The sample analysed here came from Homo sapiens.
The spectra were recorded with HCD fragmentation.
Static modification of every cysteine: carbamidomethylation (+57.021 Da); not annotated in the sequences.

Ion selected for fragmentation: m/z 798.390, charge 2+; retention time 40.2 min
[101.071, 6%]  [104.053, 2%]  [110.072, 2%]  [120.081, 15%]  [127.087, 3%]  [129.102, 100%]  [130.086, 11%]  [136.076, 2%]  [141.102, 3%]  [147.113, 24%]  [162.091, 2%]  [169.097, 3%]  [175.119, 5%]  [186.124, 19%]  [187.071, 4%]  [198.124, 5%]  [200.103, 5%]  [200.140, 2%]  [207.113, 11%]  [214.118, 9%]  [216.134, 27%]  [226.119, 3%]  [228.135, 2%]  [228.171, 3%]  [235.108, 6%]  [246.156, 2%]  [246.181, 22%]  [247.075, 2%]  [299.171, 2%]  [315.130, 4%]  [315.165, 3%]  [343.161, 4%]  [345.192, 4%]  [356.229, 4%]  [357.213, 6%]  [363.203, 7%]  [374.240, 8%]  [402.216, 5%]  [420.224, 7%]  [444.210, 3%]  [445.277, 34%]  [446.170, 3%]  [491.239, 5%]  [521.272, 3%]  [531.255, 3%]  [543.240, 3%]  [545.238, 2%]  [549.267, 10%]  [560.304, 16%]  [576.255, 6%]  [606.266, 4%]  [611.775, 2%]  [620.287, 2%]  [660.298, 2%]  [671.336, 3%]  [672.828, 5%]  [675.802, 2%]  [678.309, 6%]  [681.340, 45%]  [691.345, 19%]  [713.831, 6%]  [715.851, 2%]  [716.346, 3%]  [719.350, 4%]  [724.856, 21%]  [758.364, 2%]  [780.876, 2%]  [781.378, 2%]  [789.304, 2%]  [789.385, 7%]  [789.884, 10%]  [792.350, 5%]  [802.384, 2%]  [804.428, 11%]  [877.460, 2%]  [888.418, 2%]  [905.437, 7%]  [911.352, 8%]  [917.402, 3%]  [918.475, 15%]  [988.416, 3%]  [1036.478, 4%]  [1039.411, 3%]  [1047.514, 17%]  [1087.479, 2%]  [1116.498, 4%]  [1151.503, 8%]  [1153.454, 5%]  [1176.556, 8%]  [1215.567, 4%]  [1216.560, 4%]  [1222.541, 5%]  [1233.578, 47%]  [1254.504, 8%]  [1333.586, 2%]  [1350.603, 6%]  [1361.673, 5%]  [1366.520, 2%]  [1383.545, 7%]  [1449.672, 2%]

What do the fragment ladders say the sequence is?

In neutral form, the 2+ precursor at m/z 798.390 has a mass of 1594.765 Da.

y series from the C-terminal end, starting value H2O + H+ (19.018):
y1 147.113: +128.095 = K
y2 246.181: +99.068 = V
y3 374.240: +128.059 = Q
y4 445.277: +71.037 = A
y5 560.304: +115.027 = D
y6 691.345: +131.041 = M
y7 804.428: +113.083 = L/I
y8 918.475: +114.047 = N
y9 1047.514: +129.039 = E
y10 1176.556: +129.042 = E
y11 1233.578: +57.022 = G
y12 1361.673: +128.095 = K
Taking the last y ion from MH+ leaves 234.10 = a gap consistent with A + Y, or F + S, or H + P

b series, N-terminal end first, starting from the mass of a proton (1.007):
b2 235.108: +234.101 = a gap consistent with A + Y, or F + S, or H + P
b3 363.203: +128.095 = K
b4 420.224: +57.021 = G
b5 549.267: +129.043 = E
b6 678.309: +129.042 = E
b7 792.350: +114.041 = N
b8 905.437: +113.087 = L/I
b9 1036.478: +131.041 = M
b10 1151.503: +115.025 = D
b11 1222.541: +71.038 = A
b12 1350.603: +128.062 = Q
b13 1449.672: +99.069 = V
MH+ - H2O - last b ion: 128.09 = K

That gives [234.101]KGEENLMDAQVK; these steps do not settle the rest. L = Leu or Ile.

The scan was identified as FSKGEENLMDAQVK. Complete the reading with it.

FS accounts for the 234.101 gap (calc. 234.100).
The whole peptide comes to 1594.766 Da, against 1594.765 measured.

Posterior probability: 99%
Peak annotations:
* 147.113 = y1
* 246.181 = y2
* 374.240 = y3
* 445.277 = y4
* 560.304 = y5
* 691.345 = y6
* 804.428 = y7
* 918.475 = y8
* 1047.514 = y9
* 1176.556 = y10
* 1233.578 = y11
* 1361.673 = y12
* 681.340 = y12++
* 724.856 = y13++
* 235.108 = b2
* 363.203 = b3
* 420.224 = b4
* 549.267 = b5
* 678.309 = b6
* 792.350 = b7
* 905.437 = b8
* 1036.478 = b9
* 1151.503 = b10
* 576.255 = b10++
* 1222.541 = b11
* 611.775 = b11++
* 1350.603 = b12
* 675.802 = b12++
* 1449.672 = b13
* 129.102 = y1-H2O
* 130.086 = y1-NH3
* 228.171 = y2-H2O
* 356.229 = y3-H2O
* 357.213 = y3-NH3
* 1215.567 = y11-H2O
* 1216.560 = y11-NH3
* 672.828 = y12-NH3++
* 715.851 = y13-H2O++
* 345.192 = b3-H2O
* 402.216 = b4-H2O
* 531.255 = b5-H2O
* 660.298 = b6-H2O
* 888.418 = b8-NH3
* 207.113 = a2
* 521.272 = a5
* 789.385 = p-H2O++
* 789.884 = p-NH3++
* 186.124 = int(KG)
* 187.071 = int(GE)
* 198.124 = int(SK-H2O)
* 200.103 = int(AQ)
* 200.140 = int(NL-CO)
* 216.134 = int(SK)
* 228.135 = int(NL)
* 247.075 = int(MD)
* 299.171 = int(AQV)
* 315.130 = int(DAQ)
* 315.165 = int(KGE)
* 444.210 = int(KGEE)
* 446.170 = int(MDAQ)
* 101.071 = Q immonium
* 104.053 = M immonium
* 120.081 = F immonium
* 716.346 = y13-H2O++ isotope